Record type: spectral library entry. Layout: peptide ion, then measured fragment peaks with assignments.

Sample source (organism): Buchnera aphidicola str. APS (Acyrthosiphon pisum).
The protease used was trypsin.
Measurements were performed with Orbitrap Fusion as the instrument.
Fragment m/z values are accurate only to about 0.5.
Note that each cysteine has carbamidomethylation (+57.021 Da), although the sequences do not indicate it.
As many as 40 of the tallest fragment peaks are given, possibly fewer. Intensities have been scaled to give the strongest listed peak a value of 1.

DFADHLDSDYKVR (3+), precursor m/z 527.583
1067.60 0.117;
1066.48 0.141;
1016.47 0.163 "b9";
995.55 0.328 "y8";
937.55 0.130;
883.49 0.133 "y7+i";
882.52 0.394 "y7";
767.45 0.182 "y6";
743.39 0.116;
690.54 0.141;
681.73 0.117;
680.64 0.143;
660.03 0.512 "y11(2+)";
651.10 0.188;
624.43 0.256 "y10(2+)";
567.40 0.179;
566.68 0.479 "y9(2+)";
565.36 0.300 "y4";
557.99 0.118 "y9-H2O(2+)";
440.39 0.180 "y11(3+)";
402.26 0.266 "y3";
324.18 0.309;
316.20 0.120 "b3-H2O";
306.09 0.168 "a3";
283.22 0.497 "y4(2+)";
274.22 0.320 "y2";
263.04 0.184 "b2";
253.13 0.135;
251.24 0.116;
236.12 0.112;
235.13 1.000 "a2";
217.11 0.152;
201.18 0.171;
187.08 0.149;
175.12 0.373 "y1";
173.18 0.214;
136.04 0.275 "Y immonium";
129.10 0.207;
128.14 0.111;
120.15 0.319 "F immonium"
Probability correct: 99%

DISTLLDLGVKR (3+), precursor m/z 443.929
914.75 0.044 "y8+i";
913.64 0.103 "y8";
801.57 0.101 "y7+i";
800.58 0.254 "y7";
688.50 0.127 "y6+i";
687.51 0.343 "y6";
573.46 0.083 "y5+i";
572.46 0.288 "y5";
551.63 0.066 "y10(2+)";
488.35 0.036;
460.32 0.035 "y4+i";
459.34 0.172 "y4";
457.44 0.070 "y8(2+)";
400.90 0.071 "y7(2+)";
399.27 0.038 "b4-H2O";
344.18 0.032 "y6(2+)";
342.23 0.038;
303.18 0.043 "y2";
302.25 0.039;
287.26 0.027;
286.46 0.121;
285.19 0.041;
284.18 0.148;
229.15 0.114 "b2";
215.14 0.035;
202.12 0.095;
201.08 1.000 "a2";
199.21 0.059;
189.12 0.080;
187.18 0.102;
184.08 0.029;
183.17 0.057;
175.10 0.136 "y1";
171.12 0.080;
161.02 0.079;
156.12 0.106;
143.12 0.063;
141.10 0.081;
129.08 0.055;
116.08 0.068
Probability correct: 99%

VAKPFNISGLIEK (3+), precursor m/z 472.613
829.59 0.371;
717.54 0.199;
716.48 0.418;
715.55 0.535;
657.41 0.362 "b6";
646.50 0.726 "y6";
628.49 0.213;
623.54 0.226 "y11(2+)";
587.32 0.269;
559.48 0.663 "y5 or y10(2+)";
515.50 0.377;
514.50 0.223 "b10(2+)";
455.32 0.218;
454.29 0.460;
401.33 0.210;
389.29 0.311 "y3";
359.14 0.492;
284.20 0.194;
276.16 0.354 "y2";
258.12 0.643;
246.12 0.299;
243.14 0.220;
229.08 0.203;
228.15 0.335;
217.17 0.248;
215.19 0.200;
200.19 0.574;
199.23 0.264;
185.12 0.253;
183.08 0.237;
175.09 0.301;
173.06 0.262;
172.15 0.408;
171.01 0.211 "b2";
155.10 0.339;
147.17 0.408 "y1";
143.15 0.302 "a2";
130.04 0.303;
129.10 1.000 "y1-H2O";
120.05 0.332 "F immonium"
Probability correct: 99%